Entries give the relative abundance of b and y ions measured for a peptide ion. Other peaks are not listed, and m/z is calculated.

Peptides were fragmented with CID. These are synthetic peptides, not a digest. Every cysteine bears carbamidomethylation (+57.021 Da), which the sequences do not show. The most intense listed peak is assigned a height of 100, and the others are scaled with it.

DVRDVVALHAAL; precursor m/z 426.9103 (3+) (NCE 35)
132.102	7	y1
203.139	5	y2
215.103	2	b2
243.619	3	b4(2+)
262.663	2	y5(2+)
274.176	2	y3
293.153	8	b5(2+)
298.182	14	y6(2+)
342.687	27	b6(2+)
347.716	15	y7(2+)
371.204	1	b3
378.206	11	b7(2+)
397.250	2	y8(2+)
411.235	9	y4
486.231	2	b4
503.277	5	b9(2+)
524.319	15	y5
532.814	19	y10(2+)
538.796	9	b10(2+)
574.315	100	b11(2+)
582.348	2	y11(2+)
585.299	25	b5
595.356	49	y6
684.367	8	b6
694.425	5	y7

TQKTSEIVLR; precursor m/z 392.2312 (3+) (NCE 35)
175.119	29	y1
230.114	14	b2
250.681	21	y4(2+)
288.203	57	y2
338.169	21	b6(2+)
358.719	7	y6(2+)
387.271	100	y3
444.245	14	b8(2+)
473.290	71	y8(2+)
500.355	50	y4
537.319	14	y9(2+)
675.331	29	b6
788.415	7	b7

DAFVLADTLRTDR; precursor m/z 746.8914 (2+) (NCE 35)
290.146	2	y2
334.140	18	b3
381.217	42	y6(2+)
391.194	6	y3
433.208	13	b4
438.730	3	y7(2+)
474.249	5	y8(2+)
530.791	11	y9(2+)
546.292	8	b5
547.295	3	y4
551.798	2	b10(2+)
580.325	22	y10(2+)
602.322	3	b11(2+)
617.329	9	b6
653.859	14	y11(2+)
659.836	4	b12(2+)
660.379	3	y5
689.378	100	y12(2+)
732.356	3	b7
761.426	13	y6
833.404	2	b8
876.453	3	y7
946.488	1	b9
947.490	5	y8
1060.575	3	y9
1102.589	6	b10
1159.643	3	y10
1203.637	11	b11
1318.664	48	b12

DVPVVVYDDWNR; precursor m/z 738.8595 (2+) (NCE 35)
289.162	3	y2
312.155	2	b3
411.224	7	b4
475.241	4	y3
510.292	19	b5
533.751	5	y8(2+)
583.285	1	y9(2+)
590.268	5	y4
609.361	21	b6
631.812	100	y10(2+)
681.346	14	y11(2+)
705.295	12	y5
772.424	8	b7
868.358	30	y6
887.451	4	b8
967.427	33	y7
1002.478	4	b9
1066.495	18	y8
1165.564	2	y9
1188.557	3	b10
1262.616	2	y10
1302.600	3	b11